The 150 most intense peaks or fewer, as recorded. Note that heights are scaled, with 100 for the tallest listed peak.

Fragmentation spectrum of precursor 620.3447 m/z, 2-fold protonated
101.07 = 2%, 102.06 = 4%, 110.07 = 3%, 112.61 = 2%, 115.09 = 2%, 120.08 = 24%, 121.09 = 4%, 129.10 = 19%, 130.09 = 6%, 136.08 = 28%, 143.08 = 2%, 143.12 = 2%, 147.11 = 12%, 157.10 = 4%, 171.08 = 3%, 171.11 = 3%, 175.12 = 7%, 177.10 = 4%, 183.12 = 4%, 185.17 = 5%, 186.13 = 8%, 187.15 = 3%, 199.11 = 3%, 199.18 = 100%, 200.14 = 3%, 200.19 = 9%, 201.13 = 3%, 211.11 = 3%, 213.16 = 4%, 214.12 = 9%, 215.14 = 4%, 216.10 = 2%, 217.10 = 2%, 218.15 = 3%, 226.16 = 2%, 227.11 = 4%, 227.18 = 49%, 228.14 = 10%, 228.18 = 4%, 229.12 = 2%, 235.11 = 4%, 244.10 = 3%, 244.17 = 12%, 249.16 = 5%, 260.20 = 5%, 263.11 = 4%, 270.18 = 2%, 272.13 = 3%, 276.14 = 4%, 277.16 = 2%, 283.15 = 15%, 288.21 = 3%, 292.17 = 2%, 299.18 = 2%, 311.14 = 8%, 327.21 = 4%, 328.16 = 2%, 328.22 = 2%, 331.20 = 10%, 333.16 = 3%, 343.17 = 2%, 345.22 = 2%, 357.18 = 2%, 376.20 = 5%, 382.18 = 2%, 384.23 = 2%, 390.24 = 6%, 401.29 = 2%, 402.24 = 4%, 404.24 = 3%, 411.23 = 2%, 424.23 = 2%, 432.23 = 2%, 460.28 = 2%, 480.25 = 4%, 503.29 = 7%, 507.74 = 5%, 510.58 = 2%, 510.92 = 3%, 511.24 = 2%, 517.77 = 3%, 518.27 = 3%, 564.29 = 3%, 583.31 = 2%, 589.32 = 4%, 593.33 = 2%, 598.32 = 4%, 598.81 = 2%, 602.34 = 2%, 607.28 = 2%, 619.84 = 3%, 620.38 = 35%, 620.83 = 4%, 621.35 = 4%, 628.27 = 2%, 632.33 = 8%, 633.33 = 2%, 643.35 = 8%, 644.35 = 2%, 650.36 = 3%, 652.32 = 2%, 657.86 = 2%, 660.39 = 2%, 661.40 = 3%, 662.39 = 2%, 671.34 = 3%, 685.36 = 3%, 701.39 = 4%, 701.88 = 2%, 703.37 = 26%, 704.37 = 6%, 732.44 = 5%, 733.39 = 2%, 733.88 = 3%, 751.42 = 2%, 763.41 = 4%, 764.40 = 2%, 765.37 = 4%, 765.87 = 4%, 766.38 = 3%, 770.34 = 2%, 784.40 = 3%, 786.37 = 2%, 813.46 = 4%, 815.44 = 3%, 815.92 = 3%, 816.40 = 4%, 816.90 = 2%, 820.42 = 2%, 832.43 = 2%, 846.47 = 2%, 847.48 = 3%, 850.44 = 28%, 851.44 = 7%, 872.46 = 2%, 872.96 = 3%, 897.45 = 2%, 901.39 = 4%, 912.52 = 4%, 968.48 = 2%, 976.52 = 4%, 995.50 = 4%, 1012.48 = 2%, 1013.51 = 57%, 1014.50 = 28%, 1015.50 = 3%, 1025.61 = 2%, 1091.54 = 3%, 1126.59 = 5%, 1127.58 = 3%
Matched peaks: y1 +K at 147.11, y2 +P at 244.17, y3 +S at 331.20, y4 +A at 402.24, y5 +T at 503.29, y6 +E at 632.33, y7 +A at 703.37, y8 +F at 850.44, y9 +Y at 1013.51, y10 +I at 1126.59, b2 +II at 227.18, b3 +Y at 390.24, y1-H2O at 129.10, y1-NH3 at 130.09, y2-H2O at 226.16, y4-H2O at 384.23, y7-H2O at 685.36, y8-H2O at 832.43, y9-H2O at 995.50, a2 at 199.18, IY-CO internal at 249.16, IY internal at 277.16, YF-CO internal at 283.15, YF internal at 311.14, TASP internal at 357.18, YFA internal at 382.18, IYF internal at 424.23, imm. E at 102.06, imm. F at 120.08, imm. Y at 136.08, imm. F M+1 at 121.09, a2 M+1 at 200.19, b2 M+1 at 228.18, y6 M+1 at 633.33, y7 M+1 at 704.37, y8 M+1 at 851.44, y9 M+1 at 1014.50, y9 M+2 at 1015.50
Proposed peptide: IIYFAETASPK (prob. 99%)
Modifications: none
Elemental formula: C59H90N12O17
Error: +16.2 ppm
Share of listed intensity explained: 58%
Bonds covered: 10 of 10
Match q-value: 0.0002
Protein's organism: Carnobacterium maltaromaticum
Neutral mass: 1238.675 Da
Order not fixed by the main ion series: none

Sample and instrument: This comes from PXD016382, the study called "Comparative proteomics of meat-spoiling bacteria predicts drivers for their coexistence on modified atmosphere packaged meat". Conditions of this sample: material: bacterial cells; medium: meat simulation medium; time: exponential growth phase. Enzymatic digestion was performed using trypsin. Mass spectrometer: Q Exactive HF-X. Fragmentation method: HCD.